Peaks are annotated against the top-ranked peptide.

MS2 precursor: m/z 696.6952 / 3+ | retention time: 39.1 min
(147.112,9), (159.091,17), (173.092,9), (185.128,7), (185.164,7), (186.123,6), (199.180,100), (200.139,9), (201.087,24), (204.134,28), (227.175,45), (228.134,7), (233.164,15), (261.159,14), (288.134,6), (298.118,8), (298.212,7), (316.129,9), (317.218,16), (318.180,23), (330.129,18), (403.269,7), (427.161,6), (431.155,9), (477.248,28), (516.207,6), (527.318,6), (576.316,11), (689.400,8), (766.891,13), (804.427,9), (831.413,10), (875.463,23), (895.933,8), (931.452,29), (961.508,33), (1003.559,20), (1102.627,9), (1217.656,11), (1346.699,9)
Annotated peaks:
mz,ion
147.112,y1 +K
204.134,y2 +G
317.218,y3 +L
477.248,y4 +C(cam)
576.316,y5 +V
689.400,y6 +I
804.427,y7 +D
875.463,y8 +A
1003.559,y9 +K
1102.627,y10 +V
1217.656,y11 +D
1346.699,y12 +E
766.891,y13(2+) +W
831.413,y14(2+) +E
895.933,y15(2+) +E
931.452,y16(2+) +A
227.175,b2 +LL
298.212,b3 +A
186.123,y2-H2O
199.180,a2
173.092,internal AE-CO
185.128,internal LA
200.139,internal KA
201.087,internal AE
288.134,internal EW-CO
298.118,internal EW-H2O
316.129,internal EW
330.129,internal AEE
431.155,internal WED
516.207,internal AEEW
159.091,immonium W
Rank 1: LLAEEWEDVKADIVC(cam)LGK, probability 99%
Modifications: carbamidomethylation on C15; Elemental formula: C93H150N22O30S; Precursor error: +1.4 ppm; Explained intensity: 82%; Bonds covered: 16 of 17; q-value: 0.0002; Taxon: Coprothermobacter proteolyticus; Measured neutral mass: 2087.064 Da; Residues the ladder does not order: none

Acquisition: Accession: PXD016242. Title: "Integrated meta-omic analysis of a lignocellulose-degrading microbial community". Sample conditions: organism: SEM1b microbial consortium (Ruminiclostridium thermocellum, Coprothermobacter proteolyticus, Methanothermobacter thermautotrophicus and others); material: cells from culture; medium: spruce cellulose medium; time: 18 h. The proteins underwent trypsin digestion. Spectra were recorded on Q Exactive using HCD fragmentation.